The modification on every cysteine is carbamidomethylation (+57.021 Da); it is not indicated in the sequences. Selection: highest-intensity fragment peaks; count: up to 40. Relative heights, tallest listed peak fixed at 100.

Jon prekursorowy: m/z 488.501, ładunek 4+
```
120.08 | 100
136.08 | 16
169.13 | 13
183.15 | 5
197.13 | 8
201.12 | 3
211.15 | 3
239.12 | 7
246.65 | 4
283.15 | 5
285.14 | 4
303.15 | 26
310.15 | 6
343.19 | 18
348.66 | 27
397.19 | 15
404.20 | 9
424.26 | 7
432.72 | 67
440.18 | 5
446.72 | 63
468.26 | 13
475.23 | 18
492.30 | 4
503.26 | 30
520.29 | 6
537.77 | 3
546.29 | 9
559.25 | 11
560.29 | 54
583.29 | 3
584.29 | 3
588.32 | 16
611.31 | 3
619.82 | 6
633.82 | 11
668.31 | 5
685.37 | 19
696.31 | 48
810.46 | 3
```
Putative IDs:
1. RGSEEHPVINFPLATHF [secure, 99%]
Calculated monoisotopic mass: 1949.9748 Da
Share of listed intensity explained: 78%
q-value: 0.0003
Species: Trichoplusia ni
Peptide ends: one end was not made by the enzyme
Marked peaks: 303.15 = y2; 404.20 = y3; 475.23 = y4; 588.32 = y5; 685.37 = y6; 343.19 = y6^2; 559.25 = b5; 696.31 = b6; 348.66 = b6^2; 397.19 = b7^2; 446.72 = b8^2; 503.26 = b9^2; 560.29 = b10^2; 633.82 = b11^2; 285.14 = y2-H2O; 668.31 = a6; 169.13 = internal PV-CO; 183.15 = internal PL-CO; 197.13 = internal PV; 211.15 = internal PL; 239.12 = internal TH; 310.15 = internal ATH; 424.26 = internal PVIN; 520.29 = internal PLATH; 120.08 = imm F

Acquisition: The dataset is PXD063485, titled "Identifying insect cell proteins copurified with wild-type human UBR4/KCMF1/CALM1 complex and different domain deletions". In terms of species, the sample is from Trichoplusia ni. Experimental condition: strain: High Five cells; material: purified recombinant human UBR4/KCMF1/CALM1 complex with copurified insect proteins; extract: HisTrap affinity and size-exclusion purification. The protein sample was treated with trypsin for digestion. Instrument used: Orbitrap Exploris 480. Fragmentation used: HCD.